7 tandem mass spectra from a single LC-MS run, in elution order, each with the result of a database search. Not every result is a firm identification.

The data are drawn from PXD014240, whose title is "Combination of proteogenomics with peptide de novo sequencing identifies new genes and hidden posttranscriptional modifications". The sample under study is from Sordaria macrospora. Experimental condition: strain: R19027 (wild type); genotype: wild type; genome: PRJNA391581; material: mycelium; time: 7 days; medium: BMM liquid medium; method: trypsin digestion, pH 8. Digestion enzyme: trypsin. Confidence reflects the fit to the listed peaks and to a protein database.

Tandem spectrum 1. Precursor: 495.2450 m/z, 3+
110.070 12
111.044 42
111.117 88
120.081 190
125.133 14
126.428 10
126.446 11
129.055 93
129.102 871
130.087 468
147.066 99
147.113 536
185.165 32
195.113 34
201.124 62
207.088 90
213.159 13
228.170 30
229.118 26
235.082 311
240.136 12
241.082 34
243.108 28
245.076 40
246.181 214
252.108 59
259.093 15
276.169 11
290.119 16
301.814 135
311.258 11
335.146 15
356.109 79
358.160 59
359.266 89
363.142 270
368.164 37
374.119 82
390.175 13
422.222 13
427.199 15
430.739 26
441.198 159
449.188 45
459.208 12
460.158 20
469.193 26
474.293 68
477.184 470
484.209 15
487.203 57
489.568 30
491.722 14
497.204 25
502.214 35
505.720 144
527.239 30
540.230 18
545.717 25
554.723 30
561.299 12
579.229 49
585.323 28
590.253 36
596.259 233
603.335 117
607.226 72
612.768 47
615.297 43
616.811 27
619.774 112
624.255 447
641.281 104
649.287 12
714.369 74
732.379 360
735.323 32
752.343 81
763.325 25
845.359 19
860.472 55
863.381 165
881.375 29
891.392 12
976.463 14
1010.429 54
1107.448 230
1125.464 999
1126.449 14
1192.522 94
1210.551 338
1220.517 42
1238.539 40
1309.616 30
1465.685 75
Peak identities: no ion series assigned
Top candidate: unidentified

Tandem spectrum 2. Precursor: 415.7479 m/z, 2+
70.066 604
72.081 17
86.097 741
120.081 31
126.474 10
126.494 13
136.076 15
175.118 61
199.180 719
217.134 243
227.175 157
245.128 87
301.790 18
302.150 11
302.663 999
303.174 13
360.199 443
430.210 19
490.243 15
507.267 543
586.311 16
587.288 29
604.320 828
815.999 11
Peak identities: 175.118 y1 +R; 303.174 y2 +Q; 360.199 y3 +G; 507.267 y4 +F; 604.320 y5 +P; 302.663 y5²⁺; 227.175 b2 +LL; 490.243 y4-NH3; 587.288 y5-NH3; 199.180 a2; 217.134 int(PF-CO); 245.128 int(PF); 302.150 int(PFG); 430.210 int(PFGQ); 70.066 Imm-P; 86.097 Imm-L/I; 120.081 Imm-F
Top candidate: LLPFGQR
Chance of being right: 0.95

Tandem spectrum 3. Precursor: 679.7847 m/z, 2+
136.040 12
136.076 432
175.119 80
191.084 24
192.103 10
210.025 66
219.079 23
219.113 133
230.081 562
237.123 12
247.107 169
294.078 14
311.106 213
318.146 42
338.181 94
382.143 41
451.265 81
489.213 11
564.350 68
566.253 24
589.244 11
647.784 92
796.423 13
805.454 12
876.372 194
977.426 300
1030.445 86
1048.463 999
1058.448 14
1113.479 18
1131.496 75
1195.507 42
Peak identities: no ion series assigned
Top candidate: unidentified

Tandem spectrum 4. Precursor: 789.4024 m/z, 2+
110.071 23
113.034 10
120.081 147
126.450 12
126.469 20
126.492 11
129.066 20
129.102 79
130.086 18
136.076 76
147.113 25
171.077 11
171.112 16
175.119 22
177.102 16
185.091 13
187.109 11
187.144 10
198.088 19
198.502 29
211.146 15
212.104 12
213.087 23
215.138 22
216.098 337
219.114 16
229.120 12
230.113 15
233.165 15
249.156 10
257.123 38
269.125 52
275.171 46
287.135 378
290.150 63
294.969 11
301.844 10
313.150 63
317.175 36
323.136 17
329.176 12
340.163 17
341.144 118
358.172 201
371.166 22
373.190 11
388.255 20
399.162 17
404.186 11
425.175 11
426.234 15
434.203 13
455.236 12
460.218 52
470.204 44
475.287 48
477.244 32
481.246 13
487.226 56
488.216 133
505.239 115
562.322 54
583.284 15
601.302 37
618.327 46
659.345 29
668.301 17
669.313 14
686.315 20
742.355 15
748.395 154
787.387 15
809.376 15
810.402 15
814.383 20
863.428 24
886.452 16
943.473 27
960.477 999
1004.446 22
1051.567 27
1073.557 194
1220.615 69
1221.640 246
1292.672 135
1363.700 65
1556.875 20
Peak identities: no ion series assigned
Top candidate: no confident match

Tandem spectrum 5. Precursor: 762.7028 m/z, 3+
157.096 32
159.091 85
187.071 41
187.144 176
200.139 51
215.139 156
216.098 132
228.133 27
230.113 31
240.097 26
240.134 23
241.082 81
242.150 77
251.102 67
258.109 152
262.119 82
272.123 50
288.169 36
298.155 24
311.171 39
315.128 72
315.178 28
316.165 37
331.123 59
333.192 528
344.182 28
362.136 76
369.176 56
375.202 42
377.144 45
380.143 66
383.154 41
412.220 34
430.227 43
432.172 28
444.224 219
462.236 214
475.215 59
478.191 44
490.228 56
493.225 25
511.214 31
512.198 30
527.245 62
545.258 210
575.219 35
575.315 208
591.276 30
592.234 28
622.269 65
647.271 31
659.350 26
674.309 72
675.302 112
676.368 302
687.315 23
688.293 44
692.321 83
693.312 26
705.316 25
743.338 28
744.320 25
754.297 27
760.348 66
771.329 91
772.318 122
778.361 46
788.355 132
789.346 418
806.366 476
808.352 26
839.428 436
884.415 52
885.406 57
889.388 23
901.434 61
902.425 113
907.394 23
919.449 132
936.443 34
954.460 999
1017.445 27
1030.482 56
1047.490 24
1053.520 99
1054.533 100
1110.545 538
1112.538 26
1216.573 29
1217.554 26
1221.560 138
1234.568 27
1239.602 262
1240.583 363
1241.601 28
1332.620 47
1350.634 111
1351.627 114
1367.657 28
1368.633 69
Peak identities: no ion series assigned
Top candidate: none found

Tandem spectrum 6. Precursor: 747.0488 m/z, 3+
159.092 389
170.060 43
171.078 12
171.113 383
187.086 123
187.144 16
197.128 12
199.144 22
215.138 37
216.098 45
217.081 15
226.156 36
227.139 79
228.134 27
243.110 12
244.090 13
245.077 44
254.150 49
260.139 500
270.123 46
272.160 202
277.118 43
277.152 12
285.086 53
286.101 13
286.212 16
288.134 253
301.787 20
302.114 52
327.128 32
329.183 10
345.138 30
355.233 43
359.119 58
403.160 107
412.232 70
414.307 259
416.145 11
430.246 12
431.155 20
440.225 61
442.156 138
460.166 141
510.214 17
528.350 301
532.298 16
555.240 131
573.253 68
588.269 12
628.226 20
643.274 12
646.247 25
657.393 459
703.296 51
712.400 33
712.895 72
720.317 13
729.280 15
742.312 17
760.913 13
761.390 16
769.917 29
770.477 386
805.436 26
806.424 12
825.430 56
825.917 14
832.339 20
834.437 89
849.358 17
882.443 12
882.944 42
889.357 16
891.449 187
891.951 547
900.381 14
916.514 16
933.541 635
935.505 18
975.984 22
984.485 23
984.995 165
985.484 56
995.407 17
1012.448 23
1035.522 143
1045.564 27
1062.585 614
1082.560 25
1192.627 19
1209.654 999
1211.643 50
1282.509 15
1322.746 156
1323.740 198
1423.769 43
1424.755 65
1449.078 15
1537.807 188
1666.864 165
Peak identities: no ion series assigned
Top candidate: not identified

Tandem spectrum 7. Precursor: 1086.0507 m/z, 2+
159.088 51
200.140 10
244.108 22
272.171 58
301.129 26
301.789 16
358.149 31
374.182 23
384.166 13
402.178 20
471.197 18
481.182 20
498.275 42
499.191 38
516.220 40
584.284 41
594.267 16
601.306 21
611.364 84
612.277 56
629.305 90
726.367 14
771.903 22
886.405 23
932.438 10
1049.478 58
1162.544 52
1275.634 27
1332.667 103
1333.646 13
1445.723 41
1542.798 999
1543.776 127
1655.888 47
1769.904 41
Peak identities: no ion series assigned
Top candidate: unknown